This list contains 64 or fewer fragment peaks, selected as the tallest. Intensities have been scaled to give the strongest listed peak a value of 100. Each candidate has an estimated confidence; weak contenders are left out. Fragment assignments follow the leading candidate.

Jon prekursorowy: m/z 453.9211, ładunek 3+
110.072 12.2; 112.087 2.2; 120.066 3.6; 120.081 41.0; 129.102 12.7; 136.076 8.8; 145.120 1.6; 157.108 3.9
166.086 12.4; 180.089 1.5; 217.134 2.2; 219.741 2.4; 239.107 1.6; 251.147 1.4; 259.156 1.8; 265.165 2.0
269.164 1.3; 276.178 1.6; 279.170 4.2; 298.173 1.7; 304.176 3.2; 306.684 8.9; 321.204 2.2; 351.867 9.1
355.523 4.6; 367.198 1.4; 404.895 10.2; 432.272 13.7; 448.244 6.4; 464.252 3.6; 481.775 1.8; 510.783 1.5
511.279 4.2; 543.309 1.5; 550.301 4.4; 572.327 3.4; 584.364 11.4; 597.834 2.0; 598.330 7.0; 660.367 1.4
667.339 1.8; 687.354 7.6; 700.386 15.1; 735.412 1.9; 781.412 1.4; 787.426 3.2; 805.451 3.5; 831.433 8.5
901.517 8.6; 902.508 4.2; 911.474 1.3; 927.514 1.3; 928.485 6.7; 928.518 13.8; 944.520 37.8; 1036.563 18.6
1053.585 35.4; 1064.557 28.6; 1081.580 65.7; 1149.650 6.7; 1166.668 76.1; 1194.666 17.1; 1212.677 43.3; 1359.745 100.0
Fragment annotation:
* 166.09 = y1 +F
* 279.17 = y2 +L
* 572.33 = y4 +RH
* 700.39 = y5 +Q
* 831.43 = y6 +M
* 928.49 = y7 +P
* 304.18 = b2 +RF
* 432.27 = b3 +K
* 265.17 = b4 2+ +P
* 660.37 = b5 +M
* 944.52 = b7 +QR
* 1081.58 = b8 +H
* 1194.67 = b9 +L
* 597.83 = b9 2+
* 464.25 = b7-NH3 2+
* 1064.56 = b8-NH3
* 276.18 = a2
* 1053.59 = a8
* 1166.67 = a9
* 448.24 = precursor-NH3 3+
* 1359.75 = precursor
* 110.07 = imm(H)
* 112.09 = imm(R-NH3)
* 120.08 = imm(F)
Call: RFKPMQRHLF (very strong)
Modified residues: none; Theoretical neutral mass: 1358.7394 Da; Mass error: +1.5 ppm; Share of listed intensity explained: 69%; Measured neutral mass: 1358.741 Da; Order not shown by the fragments: R1-F2

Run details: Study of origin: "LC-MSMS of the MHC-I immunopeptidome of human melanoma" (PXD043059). The sample was sourced from Homo sapiens. Conditions of this sample: extract: MHC class I immunoprecipitated peptides. Digestion protocol: none (no protease). Instrument of acquisition: orbitrap.